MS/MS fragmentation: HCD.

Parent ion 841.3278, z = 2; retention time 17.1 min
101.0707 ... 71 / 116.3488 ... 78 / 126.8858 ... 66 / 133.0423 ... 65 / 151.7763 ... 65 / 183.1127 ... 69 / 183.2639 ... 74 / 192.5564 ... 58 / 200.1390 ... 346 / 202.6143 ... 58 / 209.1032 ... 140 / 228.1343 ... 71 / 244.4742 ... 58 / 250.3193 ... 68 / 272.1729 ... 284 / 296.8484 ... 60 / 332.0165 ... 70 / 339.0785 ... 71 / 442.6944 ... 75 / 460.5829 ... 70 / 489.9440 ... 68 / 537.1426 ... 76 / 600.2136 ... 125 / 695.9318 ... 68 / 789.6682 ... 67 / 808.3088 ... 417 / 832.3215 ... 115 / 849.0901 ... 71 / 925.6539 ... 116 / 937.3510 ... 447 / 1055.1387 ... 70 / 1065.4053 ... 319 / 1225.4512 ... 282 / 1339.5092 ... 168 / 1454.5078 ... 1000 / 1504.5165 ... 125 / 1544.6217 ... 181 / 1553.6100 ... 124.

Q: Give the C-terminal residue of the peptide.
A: R, arginine.

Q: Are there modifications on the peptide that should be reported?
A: Yes, namely carbamidomethylation on C5, carbamidomethylation on C9 and carbamidomethylation on C10.

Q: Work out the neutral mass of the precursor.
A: 1680.641 Da, which is the difference m/z − 1.00728 multiplied by 2.

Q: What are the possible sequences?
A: QVDNC(+57.02)QESC(+57.02)C(+57.02)EPR
Confidence: high, 99%
Alternatives: n/a

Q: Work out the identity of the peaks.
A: y2 at 272.1729; y6 at 808.3088; y7 at 937.3510; y8 at 1065.4053; y9 at 1225.4512; y11 at 1454.5078; b2 at 228.1343; b5-NH3 at 600.2136; a1 at 101.0707; a2 at 200.1390; p-H2O++ at 832.3215; int(ESC(+57.02)C(+57.02)) at 537.1426; Imm-C(cam) at 133.0423

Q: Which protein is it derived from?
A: Keratin-associated protein 10-8 (KRTAP10-8, P60410), residues 42 to 54.